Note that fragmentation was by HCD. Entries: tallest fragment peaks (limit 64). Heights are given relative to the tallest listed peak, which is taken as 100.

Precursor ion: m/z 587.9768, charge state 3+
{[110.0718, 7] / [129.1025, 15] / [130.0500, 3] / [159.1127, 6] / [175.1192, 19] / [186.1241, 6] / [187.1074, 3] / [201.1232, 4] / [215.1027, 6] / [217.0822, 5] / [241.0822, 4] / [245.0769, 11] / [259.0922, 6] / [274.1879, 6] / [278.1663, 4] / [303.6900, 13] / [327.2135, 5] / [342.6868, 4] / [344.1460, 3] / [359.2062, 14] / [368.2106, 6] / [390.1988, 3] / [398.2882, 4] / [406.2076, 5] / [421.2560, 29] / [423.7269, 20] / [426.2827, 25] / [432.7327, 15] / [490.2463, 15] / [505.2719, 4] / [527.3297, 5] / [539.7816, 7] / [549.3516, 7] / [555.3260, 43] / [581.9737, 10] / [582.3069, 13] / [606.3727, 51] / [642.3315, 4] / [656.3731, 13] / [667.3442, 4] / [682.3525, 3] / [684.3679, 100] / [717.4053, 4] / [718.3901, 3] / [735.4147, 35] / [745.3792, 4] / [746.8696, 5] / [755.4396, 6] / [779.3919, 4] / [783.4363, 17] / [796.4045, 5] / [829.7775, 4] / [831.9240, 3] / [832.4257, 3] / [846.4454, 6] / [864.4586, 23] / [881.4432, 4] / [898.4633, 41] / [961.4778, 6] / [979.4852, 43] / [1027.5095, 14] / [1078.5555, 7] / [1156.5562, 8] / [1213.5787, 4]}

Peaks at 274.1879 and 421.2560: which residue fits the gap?
The gap amounts to 147.0681; the matching residue is phenylalanine (F) at residue mass 147.0684.

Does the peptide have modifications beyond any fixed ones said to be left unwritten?
No, nothing to report.

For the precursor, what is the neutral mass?
Computed: 1760.909 Da. Method: (m/z − 1.00728) × 3.

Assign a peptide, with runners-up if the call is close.
RVAVEEVDEEGKFVR - 0.99

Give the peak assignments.
175.12  y1 +R
274.19  y2 +V
421.26  y3 +F
549.35  y4 +K
606.37  y5 +G
303.69  y5++
735.41  y6 +E
368.21  y6++
864.46  y7 +E
432.73  y7++
979.49  y8 +D
490.25  y8++
1078.56  y9 +V
539.78  y9++
327.21  b3 +RVA
426.28  b4 +V
555.33  b5 +E
278.17  b5++
684.37  b6 +E
342.69  b6++
783.44  b7 +V
898.46  b8 +D
1027.51  b9 +E
1156.56  b10 +E
1213.58  b11 +G
717.41  y6-H2O
718.39  y6-NH3
359.21  y6-H2O++
846.45  y7-H2O
423.73  y7-H2O++
961.48  y8-H2O
667.34  b6-NH3
881.44  b8-NH3
398.29  a4
527.33  a5
656.37  a6
755.44  a7
581.97  precursor-H2O+++
582.31  precursor-NH3+++
186.12  int. GK
187.11  int. VD-CO
215.10  int. VD
217.08  int. DE-CO
241.08  int. EE-H2O
245.08  int. DE
259.09  int. EE
344.15  int. EVD

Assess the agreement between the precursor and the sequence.
The expected m/z is 587.9758, making the error +1.6 ppm.